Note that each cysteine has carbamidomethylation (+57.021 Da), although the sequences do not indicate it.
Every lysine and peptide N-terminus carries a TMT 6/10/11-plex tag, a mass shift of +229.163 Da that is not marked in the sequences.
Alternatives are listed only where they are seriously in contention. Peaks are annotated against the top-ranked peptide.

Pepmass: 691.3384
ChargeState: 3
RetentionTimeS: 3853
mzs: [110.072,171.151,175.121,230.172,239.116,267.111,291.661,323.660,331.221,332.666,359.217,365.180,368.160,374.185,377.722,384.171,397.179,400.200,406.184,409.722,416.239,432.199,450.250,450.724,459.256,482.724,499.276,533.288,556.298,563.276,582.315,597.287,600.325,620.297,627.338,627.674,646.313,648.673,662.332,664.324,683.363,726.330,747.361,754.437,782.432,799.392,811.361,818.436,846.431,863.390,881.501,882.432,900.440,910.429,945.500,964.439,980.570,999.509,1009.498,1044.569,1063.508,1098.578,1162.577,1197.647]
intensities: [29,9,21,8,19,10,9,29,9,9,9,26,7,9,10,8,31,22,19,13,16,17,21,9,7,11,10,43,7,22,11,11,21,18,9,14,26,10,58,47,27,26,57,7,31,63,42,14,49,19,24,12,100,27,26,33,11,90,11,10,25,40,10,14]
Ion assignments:
- 175.121: y1
- 450.250: y4
- 597.287: y5
- 726.330: y6
- 863.390: y7
- 432.199: y7++
- 964.439: y8
- 482.724: y8++
- 1063.508: y9
- 1162.577: y10
- 359.217: b1
- 416.239: b2
- 811.361: b5
- 910.429: b6
- 1009.498: b7
- 533.288: y5-CH4SO
- 662.332: y6-CH4SO
- 799.392: y7-CH4SO
- 400.200: y7-CH4SO++
- 900.440: y8-CH4SO
- 450.724: y8-CH4SO++
- 999.509: y9-CH4SO
- 1098.578: y10-CH4SO
- 1197.647: y11-CH4SO
- 331.221: a1
- 882.432: a6
- 368.160: internal-THE
- 110.072: Imm-H
- 230.172: whole tag
Candidates:
* EGM[+31.9898]TMVVVTHEM[+15.9949]GFAR 65%
* EGMTM[+31.9898]VVVTHEM[+15.9949]GFAR 25%
Localization is not certain.
Protein: ABC transporter related (Dhaf_4750, B8FYZ3)

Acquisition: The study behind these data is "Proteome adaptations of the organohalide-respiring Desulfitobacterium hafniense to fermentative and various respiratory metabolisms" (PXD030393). Sample: Desulfitobacterium hafniense DCB-2. Conditions of this sample: strain: DCB-2; material: cells; extract: OFF-Gel peptide fraction; fraction: 05. Enzyme: trypsin. The fragmentation method was HCD, and the measurements were made on Orbitrap Fusion Lumos.